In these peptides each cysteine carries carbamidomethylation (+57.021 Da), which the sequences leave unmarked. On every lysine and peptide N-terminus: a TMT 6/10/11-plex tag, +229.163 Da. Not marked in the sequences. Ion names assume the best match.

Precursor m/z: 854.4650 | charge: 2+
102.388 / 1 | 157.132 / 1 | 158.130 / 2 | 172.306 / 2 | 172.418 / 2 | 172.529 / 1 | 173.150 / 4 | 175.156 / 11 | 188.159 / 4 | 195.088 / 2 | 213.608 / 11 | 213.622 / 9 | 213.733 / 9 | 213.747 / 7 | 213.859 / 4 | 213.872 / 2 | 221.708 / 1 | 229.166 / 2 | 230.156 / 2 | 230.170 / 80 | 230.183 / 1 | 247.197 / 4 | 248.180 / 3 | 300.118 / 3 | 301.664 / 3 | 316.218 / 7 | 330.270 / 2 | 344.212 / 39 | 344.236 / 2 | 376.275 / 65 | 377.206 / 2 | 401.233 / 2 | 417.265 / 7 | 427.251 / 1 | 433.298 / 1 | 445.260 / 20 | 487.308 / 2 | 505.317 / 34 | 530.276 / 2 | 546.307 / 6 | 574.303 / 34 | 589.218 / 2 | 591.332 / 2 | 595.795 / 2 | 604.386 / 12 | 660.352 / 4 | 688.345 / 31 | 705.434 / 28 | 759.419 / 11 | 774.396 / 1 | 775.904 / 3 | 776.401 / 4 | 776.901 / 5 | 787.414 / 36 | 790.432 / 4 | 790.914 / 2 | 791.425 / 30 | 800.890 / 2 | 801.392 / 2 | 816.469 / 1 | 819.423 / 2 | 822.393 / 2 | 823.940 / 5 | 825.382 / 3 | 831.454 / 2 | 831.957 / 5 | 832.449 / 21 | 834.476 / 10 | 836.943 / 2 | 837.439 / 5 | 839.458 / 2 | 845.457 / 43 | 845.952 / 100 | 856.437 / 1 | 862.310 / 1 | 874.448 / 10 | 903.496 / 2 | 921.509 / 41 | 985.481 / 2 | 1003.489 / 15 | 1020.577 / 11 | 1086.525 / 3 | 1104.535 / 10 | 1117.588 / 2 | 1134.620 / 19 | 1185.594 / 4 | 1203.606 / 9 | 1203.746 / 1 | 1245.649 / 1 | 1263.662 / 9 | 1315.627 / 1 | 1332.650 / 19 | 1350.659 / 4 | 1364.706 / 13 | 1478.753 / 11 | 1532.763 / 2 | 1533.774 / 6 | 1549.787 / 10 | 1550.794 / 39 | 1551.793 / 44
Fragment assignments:
376.275 y1 +K
505.317 y2 +E
604.386 y3 +V
705.434 y4 +T
834.476 y5 +E
921.509 y6 +S
1020.577 y7 +V
1134.620 y8 +N
1263.662 y9 +E
1364.706 y10 +T
344.212 b1 +N
445.260 b2 +T
574.303 b3 +E
688.345 b4 +N
787.414 b5 +V
874.448 b6 +S
1003.489 b7 +E
1104.535 b8 +T
1203.606 b9 +V
1332.650 b10 +E
487.308 y2-18
816.469 y5-18
903.496 y6-18
1117.588 y8-17
1245.649 y9-18
427.251 b2-18
856.437 b6-18
985.481 b7-18
1086.525 b8-18
1185.594 b9-18
1315.627 b10-17
316.218 a1
417.265 a2
546.307 a3
660.352 a4
759.419 a5
845.457 p-18^2+
845.952 p-17^2+
230.170 intact tag
Shortlist: {"NTENVSETVEK": "near certain, 99%"}
Modifications: only the fixed ones | Elemental formula: C66[13C]8H124N16[15N]2O27 | Precursor error: +3.6 ppm | Bond coverage: 10 of 10 | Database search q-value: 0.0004 | From protein: Flavodoxin (DQK91_10335, A0A6P1ZH82) | Organism: Oceanidesulfovibrio marinus | Observed mass: 1706.915 Da | Cleavage: one end was not made by the enzyme | Stretches of unproven order: none

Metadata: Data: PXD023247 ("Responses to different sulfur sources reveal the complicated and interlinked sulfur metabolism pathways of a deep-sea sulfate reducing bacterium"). Taxon: Oceanidesulfovibrio marinus. The sample: run type: fraction series; strain: CS1; material: cells. Peptides were produced with trypsin as the protease. Fragment spectra were generated by HCD and measured on Q Exactive Plus.